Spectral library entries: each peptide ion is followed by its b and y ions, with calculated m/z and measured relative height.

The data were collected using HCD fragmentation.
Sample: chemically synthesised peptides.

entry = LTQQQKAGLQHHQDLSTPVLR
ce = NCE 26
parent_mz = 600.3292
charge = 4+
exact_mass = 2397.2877
215.139|261 = b2, 242.666|435 = y4^2, 293.190|43 = y5^2, 484.324|826 = y4, 500.267|43 = b13^3, 538.610|304 = b14^3,
576.304|261 = b15^3, 583.320|87 = y10^2, 585.372|130 = y5, 599.315|217 = b5, 605.315|217 = b16^3, 638.998|87 = b17^3,
651.849|43 = y11^2, 672.404|304 = y6, 686.040|130 = y18^3, 728.726|913 = y19^3, 762.409|1000 = y20^3, 800.931|130 = y14^2,
807.411|130 = b14^2, 836.450|130 = y15^2, 863.953|130 = b15^2, 900.515|87 = y8, 907.469|87 = b16^2, 957.993|87 = b17^2

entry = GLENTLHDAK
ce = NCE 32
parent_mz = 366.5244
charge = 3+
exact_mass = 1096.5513
147.113|470 = y1, 171.113|300 = b2, 218.150|1000 = y2, 235.622|70 = y4^2, 292.164|50 = y5^2, 333.177|510 = y3,
342.687|70 = y6^2, 399.709|60 = y7^2, 464.230|30 = y8^2, 470.236|830 = y4, 583.320|280 = y5, 684.367|220 = y6,
798.410|60 = y7

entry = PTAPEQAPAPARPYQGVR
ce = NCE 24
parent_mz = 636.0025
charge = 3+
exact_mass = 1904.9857
199.108|100 = b2, 270.145|170 = b3, 496.240|10 = b5, 606.336|170 = y11^2, 624.299|20 = b6, 641.854|80 = y12^2,
695.336|20 = b7, 705.884|80 = y13^2, 770.405|40 = y14^2, 818.931|1000 = y15^2, 854.450|360 = y16^2, 904.974|170 = y17^2

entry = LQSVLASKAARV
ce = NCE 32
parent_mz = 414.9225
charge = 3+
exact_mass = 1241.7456
118.086|160 = y1, 242.150|180 = b2, 272.682|80 = y5^2, 316.198|130 = y6^2, 345.224|130 = y3, 351.716|210 = y7^2,
408.259|560 = y8^2, 416.262|530 = y4, 457.793|110 = y9^2, 501.309|450 = y10^2, 544.357|260 = y5, 565.338|120 = y11^2,
631.389|870 = y6, 702.426|1000 = y7, 815.510|590 = y8, 914.578|50 = y9

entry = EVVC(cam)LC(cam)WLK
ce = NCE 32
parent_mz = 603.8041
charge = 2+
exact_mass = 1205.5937
147.113|180 = y1, 229.118|410 = b2, 260.197|120 = y2, 328.187|40 = b3, 440.214|160 = y6^2, 446.276|210 = y3,
488.217|10 = b4, 489.749|100 = y7^2, 601.301|20 = b5, 606.307|480 = y4, 719.391|520 = y5, 879.422|1000 = y6,
978.490|680 = y7, 1077.558|10 = y8

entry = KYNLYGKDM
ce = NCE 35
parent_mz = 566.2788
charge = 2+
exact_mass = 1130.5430
150.058|591 = y1, 265.085|909 = y2, 292.166|318 = b2, 393.180|500 = y3, 406.208|227 = b3, 450.202|1000 = y4,
491.753|909 = b8^2, 519.293|364 = b4, 613.265|728 = y5, 682.356|318 = b5, 726.349|227 = y6, 739.377|273 = b6,
840.392|364 = y7, 867.472|227 = b7, 982.499|45 = b8, 1003.455|273 = y8

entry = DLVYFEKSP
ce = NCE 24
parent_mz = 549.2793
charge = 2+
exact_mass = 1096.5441
116.071|460 = y1, 203.103|190 = y2, 229.118|1000 = b2, 328.187|660 = b3, 331.198|100 = y3, 385.690|50 = y6^2,
435.224|210 = y7^2, 460.240|120 = y4, 491.250|110 = b4, 491.766|20 = y8^2, 607.309|450 = y5, 638.318|70 = b5,
767.361|80 = b6, 770.372|1000 = y6, 869.440|340 = y7, 895.456|50 = b7, 982.488|420 = b8

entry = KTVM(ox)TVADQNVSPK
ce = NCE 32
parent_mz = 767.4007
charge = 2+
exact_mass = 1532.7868
147.113|150 = y1, 230.150|120 = b2, 244.166|1000 = y2, 329.218|130 = b3, 331.198|550 = y3, 430.266|70 = y4,
672.367|190 = y6, 676.370|110 = b6, 747.407|90 = b7, 787.394|110 = y7, 858.432|510 = y8, 862.434|140 = b8,
957.500|180 = y9, 990.492|100 = b9, 1058.548|320 = y10, 1104.535|190 = b10, 1205.583|120 = y11, 1290.636|90 = b12,
1304.651|130 = y12, 1405.699|90 = y13

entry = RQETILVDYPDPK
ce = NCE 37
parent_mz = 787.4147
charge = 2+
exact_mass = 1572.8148
147.113|180 = y1, 244.166|1000 = y2, 414.210|40 = b3, 456.245|60 = y4, 515.257|30 = b4, 619.309|70 = y5,
628.341|80 = b5, 741.425|90 = b6, 840.494|50 = b7, 955.521|680 = b8, 1118.584|60 = b9, 1330.664|260 = b11

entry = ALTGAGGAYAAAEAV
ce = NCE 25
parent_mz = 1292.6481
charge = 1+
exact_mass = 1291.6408
528.278|150 = b7, 531.277|100 = y6, 599.315|540 = b8, 694.341|180 = y7, 762.378|770 = b9, 833.415|970 = b10,
879.421|70 = y10, 904.452|1000 = b11, 975.489|680 = b12, 1007.479|140 = y12, 1104.532|850 = b13, 1175.569|460 = b14

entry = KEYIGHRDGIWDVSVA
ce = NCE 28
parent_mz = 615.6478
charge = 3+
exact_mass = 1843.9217
189.123|243 = y2, 258.145|14 = b2, 276.155|43 = y3, 421.208|14 = b3, 534.292|29 = b4, 585.307|100 = b10^2,
678.346|171 = b11^2, 735.860|757 = b12^2, 785.394|529 = b13^2, 828.910|1000 = b14^2, 878.444|114 = b15^2

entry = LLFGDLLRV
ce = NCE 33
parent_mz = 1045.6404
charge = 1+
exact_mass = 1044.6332
227.175|220 = b2, 274.187|80 = y2, 374.244|30 = b3, 387.271|80 = y3, 500.355|1000 = y4, 546.292|380 = b5,
615.382|40 = y5, 659.376|220 = b6, 672.404|40 = y6, 772.460|80 = b7, 819.472|50 = y7, 928.561|230 = b8

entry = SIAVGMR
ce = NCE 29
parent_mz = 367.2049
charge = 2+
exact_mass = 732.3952
175.119|110 = y1, 201.123|230 = b2, 272.160|60 = b3, 306.159|10 = y2, 363.181|170 = y3, 462.249|170 = y4,
533.286|1000 = y5